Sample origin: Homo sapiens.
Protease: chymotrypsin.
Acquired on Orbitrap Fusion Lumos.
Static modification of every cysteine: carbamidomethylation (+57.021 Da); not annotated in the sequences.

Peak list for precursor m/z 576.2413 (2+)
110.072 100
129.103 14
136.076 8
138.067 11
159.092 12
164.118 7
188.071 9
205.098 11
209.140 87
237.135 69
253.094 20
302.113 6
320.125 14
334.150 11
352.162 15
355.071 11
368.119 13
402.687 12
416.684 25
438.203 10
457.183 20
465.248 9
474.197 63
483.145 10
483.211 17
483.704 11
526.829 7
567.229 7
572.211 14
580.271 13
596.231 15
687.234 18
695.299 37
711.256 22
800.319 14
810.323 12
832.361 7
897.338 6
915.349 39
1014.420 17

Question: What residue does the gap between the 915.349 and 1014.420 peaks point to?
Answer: The residue mass of valine (V) is 99.068, which matches the gap of 99.071.

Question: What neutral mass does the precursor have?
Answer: Applying (m/z − 1.00728) × 2 yields 1150.468 Da.

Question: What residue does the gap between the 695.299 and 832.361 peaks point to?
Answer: The distance between the peaks is 137.062, which fits the residue mass of histidine (H), 137.059.

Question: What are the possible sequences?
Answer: HVDIN(+0.98)DHDW (0.99)

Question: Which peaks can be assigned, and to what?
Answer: 110.072 imm H; 159.092 imm W; 205.098 y1; 209.140 a2; 237.135 b2; 253.094 int(DH); 302.113 y2-18; 320.125 y2; 334.150 b3-18; 352.162 b3; 368.119 int(N(+0.98)DH); 416.684 b7(2+); 457.183 y3; 465.248 b4; 474.197 b8(2+); 483.145 int(N(+0.98)DHD); 572.211 y4; 580.271 b5; 687.234 y5; 695.299 b6; 800.319 y6; 832.361 b7; 897.338 y7-18; 915.349 y7; 1014.420 y8

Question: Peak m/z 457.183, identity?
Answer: At m/z 457.183: y3, corresponding to the last 3 residues (HDW), charge 1+.